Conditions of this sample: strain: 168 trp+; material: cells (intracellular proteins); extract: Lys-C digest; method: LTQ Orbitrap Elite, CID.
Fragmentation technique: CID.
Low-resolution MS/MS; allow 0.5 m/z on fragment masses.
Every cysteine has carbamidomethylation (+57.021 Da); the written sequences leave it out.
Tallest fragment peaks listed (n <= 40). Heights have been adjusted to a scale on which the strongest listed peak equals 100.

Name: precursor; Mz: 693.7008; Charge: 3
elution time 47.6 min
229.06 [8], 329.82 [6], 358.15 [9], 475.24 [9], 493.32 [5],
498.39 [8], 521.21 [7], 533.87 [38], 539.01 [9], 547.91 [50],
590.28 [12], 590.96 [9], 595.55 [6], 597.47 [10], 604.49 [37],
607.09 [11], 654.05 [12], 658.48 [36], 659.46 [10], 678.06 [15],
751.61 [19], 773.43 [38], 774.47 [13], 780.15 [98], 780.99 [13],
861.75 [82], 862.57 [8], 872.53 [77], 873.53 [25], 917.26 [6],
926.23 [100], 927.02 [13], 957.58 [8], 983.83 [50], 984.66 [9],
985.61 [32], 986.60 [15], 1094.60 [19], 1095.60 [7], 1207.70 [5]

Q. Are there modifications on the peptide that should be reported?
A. The answer is no.

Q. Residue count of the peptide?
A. Peptide length = 18 residues.

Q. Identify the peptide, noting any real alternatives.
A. IDEYGFNRVIVDPVMIAK (prob. 99%)

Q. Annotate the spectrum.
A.
658.48,y6
329.82,y6^2
773.43,y7 +D
872.53,y8 +V
985.61,y9 +I
678.06,y12^2 +NRV
751.61,y13^2 +F
780.15,y14^2 +G
861.75,y15^2 +Y
926.23,y16^2 +E
983.83,y17^2 +D
229.06,b2 +ID
358.15,b3 +E
521.21,b4 +Y
498.39,b8^2
1094.60,b9 +V
547.91,b9^2
1207.70,b10 +I
604.49,b10^2
654.05,b11^2 +V
533.87,y10-H2O^2
917.26,y16-H2O^2
539.01,b9-H2O^2
595.55,b10-H2O^2
659.46,y6 M+1
774.47,y7 M+1
873.53,y8 M+1
986.60,y9 M+1
1095.60,b9 M+1

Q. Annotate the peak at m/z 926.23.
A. m/z 926.23 corresponds to y16^2, i.e. the last 16 residues (EYGFNRVIVDPVMIAK), charge 2+.

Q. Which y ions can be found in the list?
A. y6, y7, y8, y9, y12, y13, y14, y15, y16 and y17.

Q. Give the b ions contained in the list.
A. b2, b3, b4, b8, b9, b10 and b11.

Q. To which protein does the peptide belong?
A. Hydroxymethylpyrimidine/phosphomethylpyrimidine kinase (thiD, O31620), residues 94 to 111.